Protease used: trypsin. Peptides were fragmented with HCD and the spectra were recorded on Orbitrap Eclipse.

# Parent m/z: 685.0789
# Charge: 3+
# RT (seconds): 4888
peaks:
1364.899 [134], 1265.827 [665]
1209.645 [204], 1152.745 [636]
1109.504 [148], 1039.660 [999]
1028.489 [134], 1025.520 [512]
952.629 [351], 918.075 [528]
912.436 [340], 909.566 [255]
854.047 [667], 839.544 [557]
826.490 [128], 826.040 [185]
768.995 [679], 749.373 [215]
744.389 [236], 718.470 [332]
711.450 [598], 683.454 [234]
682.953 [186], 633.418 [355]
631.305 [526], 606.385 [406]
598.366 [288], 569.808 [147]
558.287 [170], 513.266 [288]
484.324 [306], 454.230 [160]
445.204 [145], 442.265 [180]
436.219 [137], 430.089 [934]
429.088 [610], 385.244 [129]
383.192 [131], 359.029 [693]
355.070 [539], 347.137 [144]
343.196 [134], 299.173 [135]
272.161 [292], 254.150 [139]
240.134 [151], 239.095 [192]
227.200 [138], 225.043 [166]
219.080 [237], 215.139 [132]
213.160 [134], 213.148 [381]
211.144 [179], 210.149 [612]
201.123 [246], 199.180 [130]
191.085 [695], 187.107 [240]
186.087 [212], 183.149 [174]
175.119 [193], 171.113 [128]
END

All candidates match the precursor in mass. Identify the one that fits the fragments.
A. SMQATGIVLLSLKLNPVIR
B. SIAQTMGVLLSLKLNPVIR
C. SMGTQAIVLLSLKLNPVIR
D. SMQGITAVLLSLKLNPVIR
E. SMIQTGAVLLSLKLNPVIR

Option D. Count of matched b and y ions: 16 for A, 14 for B, 14 for C, 18 for D and 15 for E.

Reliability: firm, 99%
What each peak is:
y1	175.119
y4	484.324
y5	598.366
y6	711.450
y7	839.544
y8	952.629
y9	1039.660
y10	1152.745
y11	1265.827
y11++	633.418
y12	1364.899
y12++	682.953
y13++	718.470
y14++	768.995
y16++	854.047
y17++	918.075
b2	219.080
b3	347.137
y17-NH3++	909.566
a2	191.085
internal GI	171.113
internal QG	186.087
internal LS	201.123
internal VL	213.160
internal IT	215.139
internal GIT-H2O	254.150
internal GIT	272.161
internal QGI	299.173
internal GITA	343.196
internal ITAV	385.244
y12++ 13C	683.454